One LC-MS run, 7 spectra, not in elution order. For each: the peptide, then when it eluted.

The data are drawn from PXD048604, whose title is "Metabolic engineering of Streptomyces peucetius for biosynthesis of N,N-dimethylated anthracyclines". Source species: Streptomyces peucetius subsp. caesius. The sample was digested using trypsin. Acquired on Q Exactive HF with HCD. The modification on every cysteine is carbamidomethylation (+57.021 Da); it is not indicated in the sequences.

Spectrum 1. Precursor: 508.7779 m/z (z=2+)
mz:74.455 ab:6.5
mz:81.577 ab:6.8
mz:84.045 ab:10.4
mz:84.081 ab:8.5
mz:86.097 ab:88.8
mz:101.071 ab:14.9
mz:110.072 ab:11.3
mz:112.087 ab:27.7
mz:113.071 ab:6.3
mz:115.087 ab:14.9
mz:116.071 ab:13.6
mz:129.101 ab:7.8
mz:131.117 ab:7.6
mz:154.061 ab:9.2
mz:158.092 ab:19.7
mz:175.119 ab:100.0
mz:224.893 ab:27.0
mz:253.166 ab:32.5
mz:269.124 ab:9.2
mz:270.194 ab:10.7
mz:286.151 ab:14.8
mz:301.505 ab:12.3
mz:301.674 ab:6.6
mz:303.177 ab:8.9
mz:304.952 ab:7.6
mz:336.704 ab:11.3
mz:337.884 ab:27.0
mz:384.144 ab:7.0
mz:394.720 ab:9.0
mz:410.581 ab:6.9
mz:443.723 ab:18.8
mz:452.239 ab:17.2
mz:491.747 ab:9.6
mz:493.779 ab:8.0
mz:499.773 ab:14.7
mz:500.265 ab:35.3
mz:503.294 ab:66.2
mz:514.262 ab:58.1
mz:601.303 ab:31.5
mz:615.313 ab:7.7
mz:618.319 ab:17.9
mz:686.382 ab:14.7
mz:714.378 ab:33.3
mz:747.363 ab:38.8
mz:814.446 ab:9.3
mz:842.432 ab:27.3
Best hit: IREDSIQR (confidence 0.99)
Peak assignments:
84.05,E-H2O immonium
86.10,L/I immonium
101.07,Q immonium
112.09,R-NH3 immonium
158.09,y1-NH3
175.12,y1
253.17,b2-NH3
270.19,b2
286.15,y2-NH3
303.18,y2
443.72,y7-NH3^2
452.24,y7^2
499.77,precursor-H2O^2
500.27,precursor-NH3^2
503.29,y4
514.26,b4
601.30,b5
618.32,y5
686.38,a6
714.38,b6
747.36,y6
814.45,a7
842.43,b7
RT: 18.1 min

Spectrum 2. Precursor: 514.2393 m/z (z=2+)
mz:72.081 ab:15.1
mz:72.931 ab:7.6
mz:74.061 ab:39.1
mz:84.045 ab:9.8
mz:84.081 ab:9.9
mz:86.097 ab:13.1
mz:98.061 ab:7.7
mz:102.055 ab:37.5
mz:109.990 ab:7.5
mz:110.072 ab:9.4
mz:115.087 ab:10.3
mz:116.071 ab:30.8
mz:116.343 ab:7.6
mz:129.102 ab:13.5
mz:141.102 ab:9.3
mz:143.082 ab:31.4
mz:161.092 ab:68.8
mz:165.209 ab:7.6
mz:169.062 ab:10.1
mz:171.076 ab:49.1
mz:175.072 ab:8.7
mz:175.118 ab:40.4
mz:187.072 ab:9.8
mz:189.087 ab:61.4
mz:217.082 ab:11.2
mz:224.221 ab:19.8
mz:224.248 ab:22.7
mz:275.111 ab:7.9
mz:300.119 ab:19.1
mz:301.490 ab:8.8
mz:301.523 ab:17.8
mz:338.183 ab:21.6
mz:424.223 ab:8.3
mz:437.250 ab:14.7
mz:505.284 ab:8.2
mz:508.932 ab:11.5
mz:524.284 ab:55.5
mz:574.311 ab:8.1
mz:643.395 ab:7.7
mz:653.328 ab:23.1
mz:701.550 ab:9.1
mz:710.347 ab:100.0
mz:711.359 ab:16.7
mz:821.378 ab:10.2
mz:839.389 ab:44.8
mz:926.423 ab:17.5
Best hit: TSEGESVYR (confidence 0.99)
Peak assignments:
72.08,V immonium
74.06,a1
84.05,E-H2O immonium
102.06,E immonium
161.09,a2
169.06,int EG-H2O
171.08,b2-H2O
175.12,y1
187.07,int EG
189.09,b2
217.08,int SE
300.12,b3-H2O
338.18,y2
437.25,y3
524.28,y4
653.33,y5
710.35,y6
821.38,y7-H2O
839.39,y7
926.42,y8
RT: 19.8 min

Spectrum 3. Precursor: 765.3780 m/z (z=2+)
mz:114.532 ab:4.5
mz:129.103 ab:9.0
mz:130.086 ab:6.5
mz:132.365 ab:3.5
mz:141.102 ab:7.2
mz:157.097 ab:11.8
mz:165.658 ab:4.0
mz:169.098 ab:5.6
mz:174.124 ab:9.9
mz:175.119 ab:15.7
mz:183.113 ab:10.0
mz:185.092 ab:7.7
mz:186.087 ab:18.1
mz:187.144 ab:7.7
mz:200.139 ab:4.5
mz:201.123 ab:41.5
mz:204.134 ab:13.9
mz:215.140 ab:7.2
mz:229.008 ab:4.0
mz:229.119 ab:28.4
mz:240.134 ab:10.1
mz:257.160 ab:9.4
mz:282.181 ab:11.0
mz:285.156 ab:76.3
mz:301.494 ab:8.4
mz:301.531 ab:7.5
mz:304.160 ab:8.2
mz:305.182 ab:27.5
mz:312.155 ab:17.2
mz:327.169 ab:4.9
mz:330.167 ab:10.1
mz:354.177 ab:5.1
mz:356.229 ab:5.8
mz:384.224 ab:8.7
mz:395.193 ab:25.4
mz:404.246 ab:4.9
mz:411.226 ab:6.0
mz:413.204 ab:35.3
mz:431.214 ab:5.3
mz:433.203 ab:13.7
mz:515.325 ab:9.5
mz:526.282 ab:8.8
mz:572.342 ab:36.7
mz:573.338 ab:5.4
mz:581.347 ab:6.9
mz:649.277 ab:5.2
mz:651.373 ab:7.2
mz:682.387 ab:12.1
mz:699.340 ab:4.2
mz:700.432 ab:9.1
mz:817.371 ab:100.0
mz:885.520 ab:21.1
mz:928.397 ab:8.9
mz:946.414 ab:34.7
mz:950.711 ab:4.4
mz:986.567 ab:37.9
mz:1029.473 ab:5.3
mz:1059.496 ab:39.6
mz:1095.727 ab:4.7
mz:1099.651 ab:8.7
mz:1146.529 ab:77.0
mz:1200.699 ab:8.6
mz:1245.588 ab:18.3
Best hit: VGQVSLEPATDEER (confidence 0.99)
Peak assignments:
129.10,a2
141.10,int PA-CO
157.10,b2
169.10,int PA
175.12,y1
183.11,int SL-H2O
186.09,int GQ
201.12,int SL
257.16,a3
285.16,b3
304.16,y2
312.16,int SLE-H2O
330.17,int SLE
356.23,a4
384.22,b4
411.23,int LEPA
433.20,y3
649.28,y5
817.37,y7
928.40,y8-H2O
946.41,y8
1059.50,y9
1146.53,y10
1245.59,y11
RT: 32.2 min

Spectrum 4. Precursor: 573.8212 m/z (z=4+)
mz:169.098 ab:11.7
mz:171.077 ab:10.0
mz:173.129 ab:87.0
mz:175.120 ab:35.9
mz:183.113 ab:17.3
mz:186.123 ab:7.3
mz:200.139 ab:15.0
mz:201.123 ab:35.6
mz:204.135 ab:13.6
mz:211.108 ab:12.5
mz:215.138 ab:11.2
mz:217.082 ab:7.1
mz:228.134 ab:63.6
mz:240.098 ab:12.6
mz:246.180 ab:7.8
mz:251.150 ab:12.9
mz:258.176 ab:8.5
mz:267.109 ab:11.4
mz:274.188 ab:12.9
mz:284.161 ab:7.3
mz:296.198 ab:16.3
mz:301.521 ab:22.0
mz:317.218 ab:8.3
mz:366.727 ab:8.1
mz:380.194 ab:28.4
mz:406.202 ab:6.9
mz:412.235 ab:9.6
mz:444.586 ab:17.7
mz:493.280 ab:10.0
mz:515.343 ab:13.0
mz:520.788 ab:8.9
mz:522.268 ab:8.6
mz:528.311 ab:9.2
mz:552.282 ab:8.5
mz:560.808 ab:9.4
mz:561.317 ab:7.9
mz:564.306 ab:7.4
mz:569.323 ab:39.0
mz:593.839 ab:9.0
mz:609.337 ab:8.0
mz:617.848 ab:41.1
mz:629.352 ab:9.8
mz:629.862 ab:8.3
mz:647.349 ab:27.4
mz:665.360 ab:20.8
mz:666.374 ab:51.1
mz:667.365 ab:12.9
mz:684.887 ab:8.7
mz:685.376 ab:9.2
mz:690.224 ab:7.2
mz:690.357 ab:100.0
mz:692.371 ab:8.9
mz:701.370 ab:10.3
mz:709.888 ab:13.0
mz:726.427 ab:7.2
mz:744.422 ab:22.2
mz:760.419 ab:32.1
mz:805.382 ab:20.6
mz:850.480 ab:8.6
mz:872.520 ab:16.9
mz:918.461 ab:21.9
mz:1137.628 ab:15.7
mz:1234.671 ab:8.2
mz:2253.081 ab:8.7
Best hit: IHEIATIEQANSIKGQLEAVK (confidence 0.99)
Peak assignments:
246.18,y2
251.15,b2
317.22,y3
380.19,b3
493.28,b4
528.31,y10-NH3^2
564.31,b5
569.32,precursor-H2O^4
593.84,y11^2
629.35,y12^2
647.35,b6-H2O
665.36,b6
684.89,y13-NH3^2
726.43,y7-H2O
744.42,y7
872.52,y8
Another precursor seems to contribute: LNIDPAFAER [z=2] - y1 175.12, b2 228.13, y4 522.27, y6 690.36, y7 805.38, y8 918.46
RT: 44.1 min

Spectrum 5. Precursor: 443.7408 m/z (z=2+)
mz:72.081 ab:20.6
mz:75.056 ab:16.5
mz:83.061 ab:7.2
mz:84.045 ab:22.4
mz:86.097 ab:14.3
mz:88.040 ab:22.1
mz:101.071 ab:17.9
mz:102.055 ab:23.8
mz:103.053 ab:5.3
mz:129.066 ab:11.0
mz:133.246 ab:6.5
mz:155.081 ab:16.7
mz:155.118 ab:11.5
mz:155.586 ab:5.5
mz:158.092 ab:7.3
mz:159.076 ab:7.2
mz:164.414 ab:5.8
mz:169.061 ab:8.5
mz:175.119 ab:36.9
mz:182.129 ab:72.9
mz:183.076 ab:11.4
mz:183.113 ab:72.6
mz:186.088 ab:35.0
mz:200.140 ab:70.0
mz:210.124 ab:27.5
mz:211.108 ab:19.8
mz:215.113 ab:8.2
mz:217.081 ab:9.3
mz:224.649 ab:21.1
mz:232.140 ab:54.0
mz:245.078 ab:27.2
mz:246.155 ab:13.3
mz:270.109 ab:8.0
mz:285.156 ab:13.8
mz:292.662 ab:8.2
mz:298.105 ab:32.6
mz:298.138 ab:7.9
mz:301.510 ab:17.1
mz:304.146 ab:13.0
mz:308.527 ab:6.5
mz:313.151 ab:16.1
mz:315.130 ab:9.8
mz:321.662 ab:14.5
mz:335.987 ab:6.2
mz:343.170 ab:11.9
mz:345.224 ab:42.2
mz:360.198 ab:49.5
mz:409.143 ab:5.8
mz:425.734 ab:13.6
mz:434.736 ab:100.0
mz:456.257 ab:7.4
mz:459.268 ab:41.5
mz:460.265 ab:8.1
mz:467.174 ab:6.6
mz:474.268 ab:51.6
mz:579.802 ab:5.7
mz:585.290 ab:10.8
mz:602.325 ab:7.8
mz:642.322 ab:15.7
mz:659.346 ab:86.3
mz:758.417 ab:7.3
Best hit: QVGQEIGR (confidence 0.99)
Peak assignments:
72.08,V immonium
84.05,E-H2O immonium
86.10,L/I immonium
101.07,a1
102.06,E immonium
158.09,y1-NH3
175.12,y1
186.09,int GQ
200.14,a2
210.12,b2-H2O
211.11,b2-NH3
215.11,y2-NH3
232.14,y2
285.16,b3
292.66,y5-H2O^2
315.13,int GQE
321.66,y6-NH3^2
345.22,y3
434.74,precursor-H2O^2
456.26,y4-H2O
474.27,y4
602.33,y5
642.32,y6-NH3
659.35,y6
758.42,y7
RT: 20.0 min

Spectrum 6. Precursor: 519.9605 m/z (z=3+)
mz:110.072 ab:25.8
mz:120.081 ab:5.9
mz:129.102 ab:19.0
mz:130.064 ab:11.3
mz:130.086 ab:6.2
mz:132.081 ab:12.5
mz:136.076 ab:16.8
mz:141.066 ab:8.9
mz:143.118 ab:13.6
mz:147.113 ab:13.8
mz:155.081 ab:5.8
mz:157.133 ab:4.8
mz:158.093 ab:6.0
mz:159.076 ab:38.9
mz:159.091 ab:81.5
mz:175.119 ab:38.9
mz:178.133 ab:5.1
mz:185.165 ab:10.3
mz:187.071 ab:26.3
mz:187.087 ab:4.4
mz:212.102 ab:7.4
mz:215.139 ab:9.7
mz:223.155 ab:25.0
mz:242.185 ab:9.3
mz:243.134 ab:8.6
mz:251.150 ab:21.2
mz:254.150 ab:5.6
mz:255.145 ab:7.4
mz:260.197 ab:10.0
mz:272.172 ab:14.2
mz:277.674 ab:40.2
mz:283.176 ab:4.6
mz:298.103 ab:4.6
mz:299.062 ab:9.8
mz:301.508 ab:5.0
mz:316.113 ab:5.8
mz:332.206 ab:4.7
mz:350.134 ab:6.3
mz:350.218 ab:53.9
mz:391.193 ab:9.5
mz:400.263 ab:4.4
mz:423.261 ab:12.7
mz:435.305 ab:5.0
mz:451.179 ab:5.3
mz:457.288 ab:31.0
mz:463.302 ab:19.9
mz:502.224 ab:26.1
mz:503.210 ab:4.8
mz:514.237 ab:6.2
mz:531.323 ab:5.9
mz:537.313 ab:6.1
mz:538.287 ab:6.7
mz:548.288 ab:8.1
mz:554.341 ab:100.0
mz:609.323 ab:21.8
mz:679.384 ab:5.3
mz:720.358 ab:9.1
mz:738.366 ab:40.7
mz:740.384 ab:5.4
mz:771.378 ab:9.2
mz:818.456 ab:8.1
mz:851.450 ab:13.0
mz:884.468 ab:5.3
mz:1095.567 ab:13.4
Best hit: VIHIPNSGWPGKPR (confidence 0.99)
Peak assignments:
110.07,H immonium
155.08,int PG
158.09,y1-NH3
159.09,W immonium
175.12,y1
185.17,a2
212.10,int PN
223.16,int IH-CO
251.15,int IH
255.15,y2-NH3
272.17,y2
277.67,y5^2
283.18,int PGK
332.21,b3-H2O
350.22,b3
400.26,y3
435.31,a4
457.29,y4
463.30,b4
537.31,y5-NH3
548.29,y10^2
554.34,y5
818.46,b8
884.47,y8
1095.57,y10
Another precursor seems to contribute: DAIEADYLK [z=2] - y1 147.11, b2 187.07, y2 260.20, y3 423.26, y4 538.29, y5 609.32, y6 738.37, y7 851.45
RT: 37.2 min

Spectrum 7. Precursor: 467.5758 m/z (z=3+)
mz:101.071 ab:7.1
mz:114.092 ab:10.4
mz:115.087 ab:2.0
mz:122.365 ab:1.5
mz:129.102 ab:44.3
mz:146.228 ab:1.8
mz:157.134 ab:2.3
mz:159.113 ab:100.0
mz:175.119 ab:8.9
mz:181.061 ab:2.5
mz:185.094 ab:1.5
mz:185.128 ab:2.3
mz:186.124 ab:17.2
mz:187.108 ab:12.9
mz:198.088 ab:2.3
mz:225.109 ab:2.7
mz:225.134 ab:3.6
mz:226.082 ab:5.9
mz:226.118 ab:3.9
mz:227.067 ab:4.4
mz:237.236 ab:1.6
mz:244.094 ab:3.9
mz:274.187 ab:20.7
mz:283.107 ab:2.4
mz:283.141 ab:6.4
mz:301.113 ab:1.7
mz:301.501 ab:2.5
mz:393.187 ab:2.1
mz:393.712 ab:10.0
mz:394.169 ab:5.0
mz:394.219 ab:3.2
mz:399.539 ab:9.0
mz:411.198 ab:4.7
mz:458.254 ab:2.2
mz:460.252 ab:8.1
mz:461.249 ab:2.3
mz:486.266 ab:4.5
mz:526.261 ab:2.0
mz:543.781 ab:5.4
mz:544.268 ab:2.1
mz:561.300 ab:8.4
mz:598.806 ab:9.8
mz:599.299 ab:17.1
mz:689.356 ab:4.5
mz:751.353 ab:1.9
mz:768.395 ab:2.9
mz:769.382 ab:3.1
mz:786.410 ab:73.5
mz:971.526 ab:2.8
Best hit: SVQDGKPQTGEVR (confidence 0.99)
Peak assignments:
101.07,Q immonium
159.11,a2
175.12,y1
186.12,int GK
187.11,b2
226.12,int PQ
244.09,int QD
274.19,y2
301.11,int QDG
393.71,y7^2
460.25,y4
486.27,y9^2
543.78,y10^2
544.27,y5-NH3
561.30,y5
598.81,y11-H2O^2
599.30,y11-NH3^2
689.36,y6
768.40,y7-H2O
769.38,y7-NH3
786.41,y7
971.53,y9
RT: 17.6 min